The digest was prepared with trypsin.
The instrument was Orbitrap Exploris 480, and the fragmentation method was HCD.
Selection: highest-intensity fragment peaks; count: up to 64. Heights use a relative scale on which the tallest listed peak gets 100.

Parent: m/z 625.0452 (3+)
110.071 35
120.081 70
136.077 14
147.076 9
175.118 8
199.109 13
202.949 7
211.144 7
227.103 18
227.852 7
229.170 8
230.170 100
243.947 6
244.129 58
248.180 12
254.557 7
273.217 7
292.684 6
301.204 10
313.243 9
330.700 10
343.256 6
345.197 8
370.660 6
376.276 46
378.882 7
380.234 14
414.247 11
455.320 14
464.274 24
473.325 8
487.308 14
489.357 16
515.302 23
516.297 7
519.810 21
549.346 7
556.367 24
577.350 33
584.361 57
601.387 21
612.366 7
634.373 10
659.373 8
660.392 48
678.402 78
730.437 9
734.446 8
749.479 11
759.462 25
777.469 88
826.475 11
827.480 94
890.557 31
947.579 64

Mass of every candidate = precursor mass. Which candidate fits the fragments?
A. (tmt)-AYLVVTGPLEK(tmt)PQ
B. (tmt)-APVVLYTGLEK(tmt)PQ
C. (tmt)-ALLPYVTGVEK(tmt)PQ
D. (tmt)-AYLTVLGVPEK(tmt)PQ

(tmt)-AYLTVLGVPEK(tmt)PQ, labeled D. How many b and y ions match? 7 for A, 5 for B, 5 for C and 13 for D.

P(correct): 99%
Peak assignments: intact tag 230.170, y5 827.480, b5 777.469, b4 678.402, b7 947.579, y2 244.129, y3-NH3 584.361, b4-H2O 660.392, b3 577.350, b6 890.557, b5-H2O 759.462, b2 464.274, y3 601.387, y2-NH3 227.103, K(tmt)P internal 455.320, immonium Y 136.077, EK(tmt) internal 487.308, y5++ 414.247, a5 749.479, b1 301.204, y1 147.076, y4 730.437, a1 273.217, y3-NH3++ 292.684